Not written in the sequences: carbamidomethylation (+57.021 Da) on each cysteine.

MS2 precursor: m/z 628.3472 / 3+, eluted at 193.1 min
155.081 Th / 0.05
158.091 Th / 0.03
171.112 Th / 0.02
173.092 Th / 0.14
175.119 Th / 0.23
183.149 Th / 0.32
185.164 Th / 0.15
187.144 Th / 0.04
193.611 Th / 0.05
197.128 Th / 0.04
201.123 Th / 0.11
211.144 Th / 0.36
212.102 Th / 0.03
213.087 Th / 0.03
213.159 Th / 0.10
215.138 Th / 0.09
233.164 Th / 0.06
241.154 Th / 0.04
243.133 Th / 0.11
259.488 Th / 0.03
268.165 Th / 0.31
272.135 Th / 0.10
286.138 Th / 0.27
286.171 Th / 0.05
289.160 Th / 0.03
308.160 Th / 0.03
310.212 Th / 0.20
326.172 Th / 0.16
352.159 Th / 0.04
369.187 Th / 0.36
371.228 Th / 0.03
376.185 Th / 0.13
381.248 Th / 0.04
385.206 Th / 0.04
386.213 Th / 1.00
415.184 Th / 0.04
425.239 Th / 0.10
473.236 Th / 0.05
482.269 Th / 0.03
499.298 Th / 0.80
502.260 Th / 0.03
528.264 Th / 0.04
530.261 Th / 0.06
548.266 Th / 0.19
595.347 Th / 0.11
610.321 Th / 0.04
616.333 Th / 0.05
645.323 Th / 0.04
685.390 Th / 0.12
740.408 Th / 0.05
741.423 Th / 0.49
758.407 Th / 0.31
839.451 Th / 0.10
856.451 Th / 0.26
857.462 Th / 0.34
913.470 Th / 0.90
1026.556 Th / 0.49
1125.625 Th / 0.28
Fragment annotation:
y1 175.119
y2 289.160
y3 386.213
y3 2+ 193.611
y4 499.298
y6 741.423
y7 856.451
y8 913.470
y9 1026.556
y10 1125.625
b2 173.092
b5 548.266
b6 645.323
b7 758.407
y1-NH3 158.091
y2-NH3 272.135
y3-NH3 369.187
y4-NH3 482.269
b2-H2O 155.081
b3-H2O 268.165
b5-H2O 530.261
int(LG) 171.112
int(PI-CO) 183.149
int(IV-CO) 185.164
int(TL-CO) 187.144
int(TL-H2O) 197.128
int(PI) 211.144
int(PN) 212.102
int(DP) 213.087
int(IV) 213.159
int(TL) 215.138
int(LE) 243.133
int(LGD) 286.138
int(PIV) 310.212
int(DPI) 326.172
int(LFD) 376.185
int(VLGD) 385.206
int(GDLE) 415.184
int(DPIV) 425.239
int(LFDP) 473.236
int(PIVLGD) 595.347
Proposed peptides:
- ATLFDPIVLGDLELPNR: firm
Mods: none
Molecular formula: C86H139N21O26
Share of listed intensity explained: 88%
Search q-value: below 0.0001
Species: Pseudomonas aeruginosa
Measured neutral mass: 1882.020 Da
Order not fixed by the main ion series: A1-T2, L3-D5, L12-E13

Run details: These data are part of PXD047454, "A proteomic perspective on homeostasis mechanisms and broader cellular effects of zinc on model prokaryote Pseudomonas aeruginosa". The sample was taken from Pseudomonas aeruginosa PAO1. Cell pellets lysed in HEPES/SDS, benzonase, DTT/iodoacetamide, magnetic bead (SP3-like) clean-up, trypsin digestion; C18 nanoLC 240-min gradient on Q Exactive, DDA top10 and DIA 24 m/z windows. Recorded for this sample: material: cells; medium: M9 minimal medium; time: 16 h (mid-log phase). Proteins were digested with trypsin. Run on Q Exactive.